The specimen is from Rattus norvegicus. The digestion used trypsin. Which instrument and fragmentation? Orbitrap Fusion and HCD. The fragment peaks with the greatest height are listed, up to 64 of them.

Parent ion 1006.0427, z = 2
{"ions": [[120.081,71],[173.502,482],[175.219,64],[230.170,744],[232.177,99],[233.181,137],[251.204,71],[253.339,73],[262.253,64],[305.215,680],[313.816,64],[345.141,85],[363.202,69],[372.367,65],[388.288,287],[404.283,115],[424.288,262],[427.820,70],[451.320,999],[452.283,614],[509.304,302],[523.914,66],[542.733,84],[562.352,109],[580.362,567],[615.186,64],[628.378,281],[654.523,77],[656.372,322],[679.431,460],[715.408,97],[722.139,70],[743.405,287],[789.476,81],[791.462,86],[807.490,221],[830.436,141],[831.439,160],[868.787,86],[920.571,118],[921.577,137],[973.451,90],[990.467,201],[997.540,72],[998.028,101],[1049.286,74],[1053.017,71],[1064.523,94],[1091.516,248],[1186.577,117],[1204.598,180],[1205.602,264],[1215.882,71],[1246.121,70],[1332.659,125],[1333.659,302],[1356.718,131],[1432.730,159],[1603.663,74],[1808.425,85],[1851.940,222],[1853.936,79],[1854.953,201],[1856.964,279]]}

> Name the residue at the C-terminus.
Lysine, i.e. K.

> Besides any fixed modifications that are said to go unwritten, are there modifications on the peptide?
Yes, this peptide carries a TMTpro tag on the N-terminus, carbamidomethylation on C6 and a TMTpro tag on K12.

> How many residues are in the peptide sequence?
12 residues in total.

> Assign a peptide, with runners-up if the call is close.
[TMTpro]-FGFSSC[Carbamidomethyl]TLQVEK[TMTpro] - 0.99

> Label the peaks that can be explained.
120.081	F immonium
305.215	cleaved tag
424.288	a1
451.320	y1
452.283	b1
509.304	b2
562.352	y2-H2O
580.362	y2
628.378	a3
656.372	b3
679.431	y3
715.408	a4
743.405	b4
789.476	y4-H2O
807.490	y4
830.436	b5
920.571	y5
921.577	y5 13C
990.467	b6
997.540	parent-NH3 2+
1091.516	b7
1204.598	b8
1205.602	b8 13C
1332.659	b9